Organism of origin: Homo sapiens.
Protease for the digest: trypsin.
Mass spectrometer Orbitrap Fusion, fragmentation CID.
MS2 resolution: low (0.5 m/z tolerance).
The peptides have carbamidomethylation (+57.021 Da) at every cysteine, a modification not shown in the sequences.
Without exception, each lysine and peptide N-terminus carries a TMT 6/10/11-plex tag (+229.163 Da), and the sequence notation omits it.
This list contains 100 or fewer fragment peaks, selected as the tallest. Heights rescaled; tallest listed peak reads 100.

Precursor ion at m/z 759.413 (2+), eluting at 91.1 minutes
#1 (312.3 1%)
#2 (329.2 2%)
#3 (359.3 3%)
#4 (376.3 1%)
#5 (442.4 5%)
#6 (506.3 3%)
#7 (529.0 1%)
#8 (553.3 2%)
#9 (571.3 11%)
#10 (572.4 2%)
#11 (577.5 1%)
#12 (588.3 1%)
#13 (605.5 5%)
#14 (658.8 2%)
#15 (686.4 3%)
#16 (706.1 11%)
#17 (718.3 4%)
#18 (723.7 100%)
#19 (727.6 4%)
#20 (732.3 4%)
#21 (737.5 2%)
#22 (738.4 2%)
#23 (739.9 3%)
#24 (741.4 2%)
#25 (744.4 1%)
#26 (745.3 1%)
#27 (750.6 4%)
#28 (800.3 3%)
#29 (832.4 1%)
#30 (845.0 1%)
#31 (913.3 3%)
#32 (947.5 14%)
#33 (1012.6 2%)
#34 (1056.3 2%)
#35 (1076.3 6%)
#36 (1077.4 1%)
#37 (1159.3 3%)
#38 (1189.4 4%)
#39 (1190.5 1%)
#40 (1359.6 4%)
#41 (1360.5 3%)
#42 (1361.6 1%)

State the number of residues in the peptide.
Residue count: 11.

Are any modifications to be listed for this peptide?
No reportable modification.

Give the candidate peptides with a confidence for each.
#1 EFVLNDELPGR: 0.99

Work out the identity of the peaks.
329.2 (y3+) | 442.4 (y4+) | 571.3 (y5+) | 686.4 (y6+) | 800.3 (y7+) | 913.3 (y8+) | 1012.6 (y9+) | 359.3 (b1+) | 506.3 (b2+) | 605.5 (b3+) | 718.3 (b4+) | 947.5 (b6+) | 572.4 (y5+ 13C)

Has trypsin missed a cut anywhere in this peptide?
No, none.

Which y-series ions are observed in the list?
y3, y4, y5, y6, y7, y8 and y9.